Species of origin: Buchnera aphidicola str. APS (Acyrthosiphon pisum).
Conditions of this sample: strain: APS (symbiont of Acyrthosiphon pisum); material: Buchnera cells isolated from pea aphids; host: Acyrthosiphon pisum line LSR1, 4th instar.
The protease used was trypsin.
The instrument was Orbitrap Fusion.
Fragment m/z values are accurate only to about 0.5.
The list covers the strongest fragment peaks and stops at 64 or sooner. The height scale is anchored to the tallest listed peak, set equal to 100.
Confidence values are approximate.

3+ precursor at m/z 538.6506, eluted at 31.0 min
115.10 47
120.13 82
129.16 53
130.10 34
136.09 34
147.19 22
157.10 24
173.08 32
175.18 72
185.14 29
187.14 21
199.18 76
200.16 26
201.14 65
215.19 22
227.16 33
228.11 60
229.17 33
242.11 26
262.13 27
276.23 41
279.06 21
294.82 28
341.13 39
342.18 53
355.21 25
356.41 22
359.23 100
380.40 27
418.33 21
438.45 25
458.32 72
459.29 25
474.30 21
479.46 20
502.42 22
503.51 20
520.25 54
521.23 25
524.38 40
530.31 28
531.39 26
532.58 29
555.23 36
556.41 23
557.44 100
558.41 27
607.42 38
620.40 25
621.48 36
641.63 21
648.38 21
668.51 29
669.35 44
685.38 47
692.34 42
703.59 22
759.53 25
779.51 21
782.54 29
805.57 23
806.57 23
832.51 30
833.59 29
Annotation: y1 +R at 175.18; y2 +S at 262.13; y3 +P at 359.23; y4 +V at 458.32; y5 +V at 557.44; y6 +Q at 685.38; y7 +F at 832.51; b2 +LI at 227.16; b3 +Q at 355.21; b4++ +K at 242.11; b6 +GE at 669.35; b7 +I at 782.54; y1-H2O at 157.10; a2 at 199.18; imm(F) at 120.13; y4 isotope at 459.29; y5 isotope at 558.41
Call: LIQKGEIFQVVPSR, probability 0.99
Elemental formula: C74H124N20O20
Calculated monoisotopic mass: 1612.9301 Da
Error: -0.1 ppm
Backbone bonds with an ion: 11 of 13
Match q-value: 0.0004
Order taken from the database: G5-E6